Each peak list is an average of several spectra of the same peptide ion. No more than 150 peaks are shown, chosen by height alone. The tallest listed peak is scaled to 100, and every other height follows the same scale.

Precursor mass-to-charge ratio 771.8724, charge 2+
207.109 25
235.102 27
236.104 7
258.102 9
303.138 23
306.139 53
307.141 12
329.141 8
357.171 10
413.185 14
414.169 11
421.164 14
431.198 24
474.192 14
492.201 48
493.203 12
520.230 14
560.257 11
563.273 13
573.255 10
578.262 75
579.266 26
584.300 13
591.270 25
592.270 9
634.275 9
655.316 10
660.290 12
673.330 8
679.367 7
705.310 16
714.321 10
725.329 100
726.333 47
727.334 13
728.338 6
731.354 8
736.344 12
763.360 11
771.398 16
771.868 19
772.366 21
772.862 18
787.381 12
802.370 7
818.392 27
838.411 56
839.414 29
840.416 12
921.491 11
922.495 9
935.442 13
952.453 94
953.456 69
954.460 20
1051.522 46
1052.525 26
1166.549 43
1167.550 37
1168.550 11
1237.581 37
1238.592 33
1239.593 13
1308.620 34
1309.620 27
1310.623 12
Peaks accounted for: y2 303.138, y3 431.198, y4 578.262, y5 725.329, y6 838.411, y7 952.453, y8 1051.522, y9 1166.549, y10 1237.581, y11 1308.620, y12 2+ 736.344, b2 235.102, b3 306.139, b5 492.201, b6 591.270, b7 705.310, b8 818.392, y3-H2O 413.185, y3-NH3 414.169, y4-H2O 560.257, b5-H2O 474.192, b6-H2O 573.255, a2 207.109, a6 563.273, prec 2+ 771.868, int. AAD 258.102, int. DVN 329.141, int. AADV 357.171, int. YAAD 421.164, b2 isotope 236.104, b3 isotope 307.141, b5 isotope 493.203, y4 isotope 579.266, b6 isotope 592.270, y5 isotope 726.333, y5 2nd isotope 727.334, y5 3rd isotope 728.338, prec 2+ isotope 772.366, prec 2+ 2nd isotope 772.862, y6 isotope 839.414, y6 2nd isotope 840.416, y7 isotope 953.456, y7 2nd isotope 954.460, y8 isotope 1052.525, y9 isotope 1167.550, y9 2nd isotope 1168.550, y10 isotope 1238.592, y10 2nd isotope 1239.593, y11 isotope 1309.620, y11 2nd isotope 1310.623
Putative IDs:
* AYAADVNLFFQHF | near certain
Molecular formula: C75H99N17O19; Residues the ladder does not order: H12-F13

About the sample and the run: Sample organism: Zea mays. Tandem mass spectra were obtained by CID.